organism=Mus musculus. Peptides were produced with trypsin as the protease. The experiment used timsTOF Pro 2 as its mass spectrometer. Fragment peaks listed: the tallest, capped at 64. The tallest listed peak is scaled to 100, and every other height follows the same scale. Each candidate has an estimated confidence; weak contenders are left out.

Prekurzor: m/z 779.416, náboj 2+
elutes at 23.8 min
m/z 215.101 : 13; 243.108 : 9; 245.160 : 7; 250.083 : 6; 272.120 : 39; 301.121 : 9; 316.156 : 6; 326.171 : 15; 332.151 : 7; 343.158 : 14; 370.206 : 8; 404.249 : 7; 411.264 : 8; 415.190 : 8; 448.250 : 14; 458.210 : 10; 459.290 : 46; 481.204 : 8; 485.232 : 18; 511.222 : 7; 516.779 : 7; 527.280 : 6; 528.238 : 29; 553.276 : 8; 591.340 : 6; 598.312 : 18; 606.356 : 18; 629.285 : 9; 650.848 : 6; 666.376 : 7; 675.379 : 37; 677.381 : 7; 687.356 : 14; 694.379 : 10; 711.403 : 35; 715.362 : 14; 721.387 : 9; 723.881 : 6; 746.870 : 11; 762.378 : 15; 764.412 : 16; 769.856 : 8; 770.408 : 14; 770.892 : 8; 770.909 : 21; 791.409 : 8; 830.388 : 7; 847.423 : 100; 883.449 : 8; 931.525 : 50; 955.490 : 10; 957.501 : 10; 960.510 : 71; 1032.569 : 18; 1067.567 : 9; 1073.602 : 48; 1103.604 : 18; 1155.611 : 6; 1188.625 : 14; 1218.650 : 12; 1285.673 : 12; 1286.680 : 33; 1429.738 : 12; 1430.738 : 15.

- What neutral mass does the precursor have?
  Mass (neutral) 1556.817 Da, computed as (m/z − 1.00728) × 2.

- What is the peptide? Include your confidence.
  KGSPDLLGDVQSSVR, probability 99%

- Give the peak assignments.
  internal DV (215.101); a3+ (245.160); internal PDL (326.171); internal DVQ (343.158); b4+ (370.206); y4+ (448.250); b5+ (485.232); b6+ (598.312); y6+ (675.379); b7-NH3+ (694.379); b7+ (711.403); y14++ (715.362); prec-H2O++ (770.408); prec-NH3++ (770.909); y8-NH3+ (830.388); y8+ (847.423); b9+ (883.449); y9+ (960.510); y10+ (1073.602); y11+ (1188.625); y12+ (1285.673); y14+ (1429.738); y14+ M+1 (1430.738)

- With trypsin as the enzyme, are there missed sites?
  1 altogether: after K1.

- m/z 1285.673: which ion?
  m/z 1285.673 is assigned as y12+, that is, the last 12 residues (PDLLGDVQSSVR), charge 1+.